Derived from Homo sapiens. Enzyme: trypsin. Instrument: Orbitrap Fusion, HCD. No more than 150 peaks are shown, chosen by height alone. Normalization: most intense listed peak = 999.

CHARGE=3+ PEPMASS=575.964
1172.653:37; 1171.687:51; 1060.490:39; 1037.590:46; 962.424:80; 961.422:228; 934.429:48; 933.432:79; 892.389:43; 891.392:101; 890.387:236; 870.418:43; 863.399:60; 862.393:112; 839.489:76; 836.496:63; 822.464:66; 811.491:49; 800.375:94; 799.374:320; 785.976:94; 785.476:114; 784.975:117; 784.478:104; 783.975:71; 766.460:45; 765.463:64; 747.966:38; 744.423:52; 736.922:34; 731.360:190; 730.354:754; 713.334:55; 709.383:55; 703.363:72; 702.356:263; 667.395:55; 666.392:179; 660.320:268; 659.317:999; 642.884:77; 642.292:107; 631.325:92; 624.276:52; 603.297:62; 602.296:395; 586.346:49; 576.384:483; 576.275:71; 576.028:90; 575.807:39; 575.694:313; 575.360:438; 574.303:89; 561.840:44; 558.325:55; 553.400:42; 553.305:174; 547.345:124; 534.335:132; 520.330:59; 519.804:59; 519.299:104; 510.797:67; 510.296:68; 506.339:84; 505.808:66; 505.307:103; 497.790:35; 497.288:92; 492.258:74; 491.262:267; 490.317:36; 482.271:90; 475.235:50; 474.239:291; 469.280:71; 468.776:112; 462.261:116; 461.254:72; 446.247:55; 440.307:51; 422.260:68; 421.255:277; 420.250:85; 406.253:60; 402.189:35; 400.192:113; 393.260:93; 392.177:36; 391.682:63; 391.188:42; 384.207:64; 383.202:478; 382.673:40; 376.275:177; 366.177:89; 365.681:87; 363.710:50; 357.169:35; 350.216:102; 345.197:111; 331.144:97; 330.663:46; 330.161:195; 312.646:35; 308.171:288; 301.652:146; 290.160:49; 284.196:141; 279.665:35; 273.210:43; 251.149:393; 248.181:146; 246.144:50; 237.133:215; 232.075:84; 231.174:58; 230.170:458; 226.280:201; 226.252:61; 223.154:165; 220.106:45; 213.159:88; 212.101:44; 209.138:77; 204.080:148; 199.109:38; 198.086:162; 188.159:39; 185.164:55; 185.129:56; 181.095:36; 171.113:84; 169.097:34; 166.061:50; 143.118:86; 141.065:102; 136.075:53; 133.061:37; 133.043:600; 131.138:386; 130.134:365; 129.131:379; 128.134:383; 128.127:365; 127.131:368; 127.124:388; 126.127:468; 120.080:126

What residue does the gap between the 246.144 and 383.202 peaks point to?
The difference is 137.058, which corresponds to histidine (H), residue mass 137.059.

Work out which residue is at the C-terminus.
Asparagine, written N.

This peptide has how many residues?
A total of 14 residues.

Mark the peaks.
y1 (133.061), y2 (246.144), y3 (383.202), y4 (482.271), y5 (553.305), y6 (666.392), y7 (765.463), y8 (836.496), b1 (345.197), b2 (474.239), b3 (602.296), b4 (659.317), b5 (730.354), b6 (890.387), b7 (961.422), b8 (1060.490), y3-NH3 (366.177), b4-NH3 (642.292), b5-NH3 (713.334), a2 (446.247), a3 (574.303), a4 (631.325), a5 (702.356), a6 (862.393), a7 (933.432), int AVL (284.196), int AVH (308.171), int C(+57.02)AV (331.144), int VHL (350.216), int LAVH (421.255), C(cam) immonium (133.043), tag ion (230.170), tag reporter (126.127), tag reporter (127.124), tag reporter (127.131), tag reporter (128.127), tag reporter (128.134), tag reporter (129.131), tag reporter (130.134), tag reporter (131.138), tag ion isotope (231.174), y3 isotope (384.207), int LAVH isotope (422.260), b3 isotope (603.297), b4 isotope (660.320), y6 isotope (667.395), a5 isotope (703.363), b5 isotope (731.360), y7 isotope (766.460), a6 isotope (863.399), b6 isotope (891.392), b6 2nd isotope (892.389), a7 isotope (934.429), b7 isotope (962.424)

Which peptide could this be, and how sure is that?
(+229.16)-DEQGAC(+57.02)AVLAVHLN
Probability correct: 99%

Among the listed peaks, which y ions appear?
y1, y2, y3, y4, y5, y6, y7 and y8.

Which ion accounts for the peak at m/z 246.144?
That peak, m/z 246.144, is y2: the last 2 residues (LN), charge 1+.

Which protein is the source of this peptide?
Macrophage-capping protein (CAPG, P40121), residues 72 to 85.